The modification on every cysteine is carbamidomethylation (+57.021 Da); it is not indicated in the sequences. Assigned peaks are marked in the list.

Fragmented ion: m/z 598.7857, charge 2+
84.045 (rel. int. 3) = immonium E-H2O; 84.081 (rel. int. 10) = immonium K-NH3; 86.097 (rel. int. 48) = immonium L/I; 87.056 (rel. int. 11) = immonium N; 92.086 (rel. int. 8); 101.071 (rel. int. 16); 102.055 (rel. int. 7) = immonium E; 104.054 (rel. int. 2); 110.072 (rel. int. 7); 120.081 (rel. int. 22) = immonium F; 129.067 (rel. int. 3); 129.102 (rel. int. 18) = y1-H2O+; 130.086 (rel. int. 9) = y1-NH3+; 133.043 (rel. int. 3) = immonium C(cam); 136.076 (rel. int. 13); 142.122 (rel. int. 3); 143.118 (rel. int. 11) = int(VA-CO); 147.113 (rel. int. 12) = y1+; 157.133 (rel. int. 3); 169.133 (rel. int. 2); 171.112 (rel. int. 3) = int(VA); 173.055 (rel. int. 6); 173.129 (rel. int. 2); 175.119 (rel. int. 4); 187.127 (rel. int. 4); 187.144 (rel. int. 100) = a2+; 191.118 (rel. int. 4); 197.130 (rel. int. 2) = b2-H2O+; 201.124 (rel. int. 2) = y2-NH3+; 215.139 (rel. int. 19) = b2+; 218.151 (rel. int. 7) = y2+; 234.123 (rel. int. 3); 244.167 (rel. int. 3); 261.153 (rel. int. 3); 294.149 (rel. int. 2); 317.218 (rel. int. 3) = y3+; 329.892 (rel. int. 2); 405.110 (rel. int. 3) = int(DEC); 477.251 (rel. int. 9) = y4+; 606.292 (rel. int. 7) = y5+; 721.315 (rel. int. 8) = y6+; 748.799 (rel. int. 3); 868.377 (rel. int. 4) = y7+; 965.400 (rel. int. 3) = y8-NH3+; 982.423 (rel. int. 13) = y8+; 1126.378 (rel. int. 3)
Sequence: TLNFDECVAK
Match confidence: 99%
Modifications: only the fixed ones
Backbone bonds with an ion: 8 of 9
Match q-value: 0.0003
Precursor neutral mass: 1195.557 Da
Residues the ladder does not order: T1-L2

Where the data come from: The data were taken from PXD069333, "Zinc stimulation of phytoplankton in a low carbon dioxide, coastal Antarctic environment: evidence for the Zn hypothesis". Recorded for this sample: organism: marine phytoplankton community (marine metagenome); material: seawater particulate biomass on GFF filter; setting: coastal Antarctic surface ocean, shipboard incubation. Proteins were digested with trypsin. The instrument in this experiment was Orbitrap Fusion.